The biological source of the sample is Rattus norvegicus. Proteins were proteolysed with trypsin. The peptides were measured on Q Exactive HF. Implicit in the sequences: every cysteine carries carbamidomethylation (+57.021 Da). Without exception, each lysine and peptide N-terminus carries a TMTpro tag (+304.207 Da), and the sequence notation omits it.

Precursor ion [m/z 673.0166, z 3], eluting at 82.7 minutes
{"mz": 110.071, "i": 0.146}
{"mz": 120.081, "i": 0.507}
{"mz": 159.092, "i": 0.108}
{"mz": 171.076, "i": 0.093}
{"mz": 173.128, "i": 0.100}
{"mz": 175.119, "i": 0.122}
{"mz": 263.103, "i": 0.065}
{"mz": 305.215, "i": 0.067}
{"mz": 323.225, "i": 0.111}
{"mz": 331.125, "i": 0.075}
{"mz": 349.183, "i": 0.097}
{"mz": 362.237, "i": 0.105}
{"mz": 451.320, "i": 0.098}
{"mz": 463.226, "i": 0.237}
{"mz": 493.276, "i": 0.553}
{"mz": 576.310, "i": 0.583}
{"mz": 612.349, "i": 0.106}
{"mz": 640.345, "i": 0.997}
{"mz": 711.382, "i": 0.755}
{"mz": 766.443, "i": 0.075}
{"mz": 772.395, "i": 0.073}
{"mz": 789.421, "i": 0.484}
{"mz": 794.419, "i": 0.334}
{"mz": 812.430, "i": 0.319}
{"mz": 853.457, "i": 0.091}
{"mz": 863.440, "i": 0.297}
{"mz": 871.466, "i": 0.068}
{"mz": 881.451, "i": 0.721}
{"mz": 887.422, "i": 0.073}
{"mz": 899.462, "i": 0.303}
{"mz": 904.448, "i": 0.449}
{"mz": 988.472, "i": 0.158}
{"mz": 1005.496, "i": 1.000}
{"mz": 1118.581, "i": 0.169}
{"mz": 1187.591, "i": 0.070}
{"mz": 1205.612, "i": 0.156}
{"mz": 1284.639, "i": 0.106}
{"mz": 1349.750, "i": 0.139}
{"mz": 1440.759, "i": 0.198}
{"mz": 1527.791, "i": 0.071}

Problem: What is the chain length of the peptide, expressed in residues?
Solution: Its length is 16 residues.

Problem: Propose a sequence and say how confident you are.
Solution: GMFATSITDNVLNSSR
Chance of being right: 0.99
Alternatives: none found

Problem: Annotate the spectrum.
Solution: y1 = 175.12, y3 = 349.18, y4 = 463.23, y5 = 576.31, y7 = 789.42, y8 = 904.45, y9 = 1005.50, y10 = 1118.58, y11 = 1205.61, b1 = 362.24, b2 = 493.28, b3 = 640.35, b4 = 711.38, b5 = 812.43, b6 = 899.46, y7-NH3 = 772.40, y8-NH3 = 887.42, y9-NH3 = 988.47, b5-H2O = 794.42, b6-H2O = 881.45, a3 = 612.35, a6 = 871.47, int. TDN = 331.13, imm. F = 120.08, cleaved tag = 305.22

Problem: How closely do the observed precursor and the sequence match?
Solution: Theoretical m/z 673.0163; mass error +0.4 ppm.